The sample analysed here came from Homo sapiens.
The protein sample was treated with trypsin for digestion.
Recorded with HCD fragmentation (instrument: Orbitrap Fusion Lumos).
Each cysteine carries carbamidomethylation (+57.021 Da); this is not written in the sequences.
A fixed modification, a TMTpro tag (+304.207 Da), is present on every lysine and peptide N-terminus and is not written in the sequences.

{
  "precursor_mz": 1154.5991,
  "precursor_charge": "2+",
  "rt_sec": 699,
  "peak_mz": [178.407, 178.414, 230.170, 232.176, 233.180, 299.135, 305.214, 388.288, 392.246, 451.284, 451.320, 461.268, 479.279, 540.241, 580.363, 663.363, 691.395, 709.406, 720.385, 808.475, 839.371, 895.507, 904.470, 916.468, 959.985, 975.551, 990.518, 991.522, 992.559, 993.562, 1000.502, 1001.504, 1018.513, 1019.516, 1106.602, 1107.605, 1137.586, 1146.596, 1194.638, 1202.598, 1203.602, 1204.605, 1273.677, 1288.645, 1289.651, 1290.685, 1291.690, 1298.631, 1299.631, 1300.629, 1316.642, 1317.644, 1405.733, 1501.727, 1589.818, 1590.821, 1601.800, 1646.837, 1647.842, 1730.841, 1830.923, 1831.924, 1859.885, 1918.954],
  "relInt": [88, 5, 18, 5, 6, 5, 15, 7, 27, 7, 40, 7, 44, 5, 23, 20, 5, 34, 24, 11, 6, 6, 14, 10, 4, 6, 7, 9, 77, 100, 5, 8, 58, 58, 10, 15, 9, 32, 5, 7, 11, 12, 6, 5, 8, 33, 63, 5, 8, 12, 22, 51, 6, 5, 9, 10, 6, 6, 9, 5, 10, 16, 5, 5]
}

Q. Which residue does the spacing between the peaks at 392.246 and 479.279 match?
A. A gap of 87.033 fits serine (S), residue mass 87.032.

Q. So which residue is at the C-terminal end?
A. Lysine, written K.

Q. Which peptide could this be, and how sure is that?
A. SSPSGPSNPSNPSVEEK
Match probability: 99%

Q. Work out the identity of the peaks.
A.
299.14 → PSN internal
305.21 → whole tag
392.25 → b1
451.28 → a2
451.32 → y1
461.27 → b2-H2O
479.28 → b2
540.24 → PSGPSN internal
580.36 → y2
663.36 → b4
691.40 → y3-H2O
709.41 → y3
720.39 → b5
808.48 → y4
895.51 → y5
904.47 → b7
990.52 → a8
991.52 → a8 isotope
992.56 → y6
1000.50 → b8-H2O
1018.51 → b8
1019.52 → b8 isotope
1106.60 → y7
1202.60 → b10
1288.65 → a11
1290.69 → y9
1298.63 → b11-H2O
1316.64 → b11

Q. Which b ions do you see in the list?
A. b1, b2, b4, b5, b7, b8, b10 and b11.

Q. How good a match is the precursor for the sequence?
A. m/z (calc) = 1154.5993; error = -0.1 ppm.

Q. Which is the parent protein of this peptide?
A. BRI3-binding protein (BRI3BP, Q8WY22), residues 207 to 223.